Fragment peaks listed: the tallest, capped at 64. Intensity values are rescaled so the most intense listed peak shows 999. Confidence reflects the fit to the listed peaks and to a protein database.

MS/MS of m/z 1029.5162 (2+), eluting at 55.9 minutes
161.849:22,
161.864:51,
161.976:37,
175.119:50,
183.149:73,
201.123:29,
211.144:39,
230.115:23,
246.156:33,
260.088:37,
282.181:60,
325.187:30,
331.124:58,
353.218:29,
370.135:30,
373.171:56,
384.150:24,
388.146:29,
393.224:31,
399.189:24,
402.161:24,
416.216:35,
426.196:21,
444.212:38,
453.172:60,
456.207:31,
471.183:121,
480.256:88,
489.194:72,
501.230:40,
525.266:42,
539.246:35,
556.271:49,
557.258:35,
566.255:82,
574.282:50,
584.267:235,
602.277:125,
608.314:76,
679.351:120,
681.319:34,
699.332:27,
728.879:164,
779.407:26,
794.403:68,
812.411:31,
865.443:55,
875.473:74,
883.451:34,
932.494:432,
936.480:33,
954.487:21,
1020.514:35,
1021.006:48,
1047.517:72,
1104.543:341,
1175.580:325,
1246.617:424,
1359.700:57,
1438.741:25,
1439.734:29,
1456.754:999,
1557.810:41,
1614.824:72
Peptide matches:
- LSGDAGTPIAAGDGPVAQSFAR | almost certain
Formula: C88H140N26O31; Error: +0.0 ppm; Intensity explained: 87%; Backbone bonds with an ion: 18 of 21; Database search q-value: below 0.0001; Protein: Iron-sulfur cluster carrier protein (Pden_0581, A1AZJ9); Neutral mass: 2057.018 Da; Order not shown by the fragments: L1-S2, G3-D4, P15-V16
Labelled peaks:
  175.119 y1
  246.156 y2
  393.224 y3
  480.256 y4
  608.314 y5
  679.351 y6
  875.473 y8
  932.494 y9
  1047.517 y10
  1104.543 y11
  1175.580 y12
  1246.617 y13
  1359.700 y14
  1456.754 y15
  728.879 y15^2+
  1557.810 y16
  779.407 y16^2+
  1614.824 y17
  201.123 b2
  373.171 b4
  444.212 b5
  501.230 b6
  602.277 b7
  699.332 b8
  812.411 b9
  883.451 b10
  954.487 b11
  1438.741 y15-H2O
  1439.734 y15-NH3
  426.196 b5-H2O
  584.267 b7-H2O
  681.319 b8-H2O
  794.403 b9-H2O
  865.443 b10-H2O
  936.480 b11-H2O
  416.216 a5
  574.282 a7
  1020.514 precursor-H2O^2+
  1021.006 precursor-NH3^2+
  183.149 internal PI-CO
  211.144 internal PI
  230.115 internal AGT
  260.088 internal SGD
  282.181 internal PIA
  325.187 internal GPVA
  331.124 internal SGDA
  353.218 internal PIAA
  525.266 internal PIAAGD

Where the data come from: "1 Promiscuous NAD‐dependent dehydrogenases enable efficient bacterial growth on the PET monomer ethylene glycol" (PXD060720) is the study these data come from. organism=Paracoccus denitrificans SD1. Sample details: material: cells. Enzyme used for proteolysis: trypsin. Spectra were acquired by HCD fragmentation; the instrument was Orbitrap Exploris 480.